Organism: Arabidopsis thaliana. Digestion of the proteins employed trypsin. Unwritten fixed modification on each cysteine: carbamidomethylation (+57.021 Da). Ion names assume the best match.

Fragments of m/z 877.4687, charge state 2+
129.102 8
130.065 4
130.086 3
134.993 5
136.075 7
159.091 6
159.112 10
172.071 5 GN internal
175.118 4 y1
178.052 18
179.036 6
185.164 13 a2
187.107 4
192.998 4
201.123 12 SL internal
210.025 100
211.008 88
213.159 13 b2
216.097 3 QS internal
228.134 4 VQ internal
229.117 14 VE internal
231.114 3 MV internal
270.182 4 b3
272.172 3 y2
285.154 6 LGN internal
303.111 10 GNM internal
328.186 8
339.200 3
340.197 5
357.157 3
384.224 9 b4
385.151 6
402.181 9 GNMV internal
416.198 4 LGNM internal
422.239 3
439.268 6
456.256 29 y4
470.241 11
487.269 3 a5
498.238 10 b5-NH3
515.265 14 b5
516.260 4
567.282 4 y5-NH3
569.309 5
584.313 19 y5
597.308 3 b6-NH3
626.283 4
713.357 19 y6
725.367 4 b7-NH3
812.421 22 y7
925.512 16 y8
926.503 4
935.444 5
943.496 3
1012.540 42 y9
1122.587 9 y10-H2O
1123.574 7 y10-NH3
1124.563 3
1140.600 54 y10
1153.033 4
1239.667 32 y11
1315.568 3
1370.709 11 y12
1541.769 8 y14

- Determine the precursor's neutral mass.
  Multiplying (m/z − 1.00728) by 2 gives a neutral mass of 1752.923 Da.

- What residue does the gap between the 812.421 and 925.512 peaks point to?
  The interval measures 113.091 and matches leucine or isoleucine (L/I), residue mass 113.084.

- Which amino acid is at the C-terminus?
  Arginine, i.e. R.

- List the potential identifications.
  VLGNMVQSLVEQPSPR (confidence 0.99)

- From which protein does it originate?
  Cell differentiation protein RCD1 homolog (At3g20800, A0A384KHS9), residues 228 to 243; it is shared, with other genes numbering 3.

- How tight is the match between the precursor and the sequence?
  Taking 877.4669 as the calculated m/z, the error equals +2.0 ppm.

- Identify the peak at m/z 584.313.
  What appears at m/z 584.313 is y5, namely the last 5 residues (QPSPR), charge 1+.

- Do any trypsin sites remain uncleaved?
  None were missed.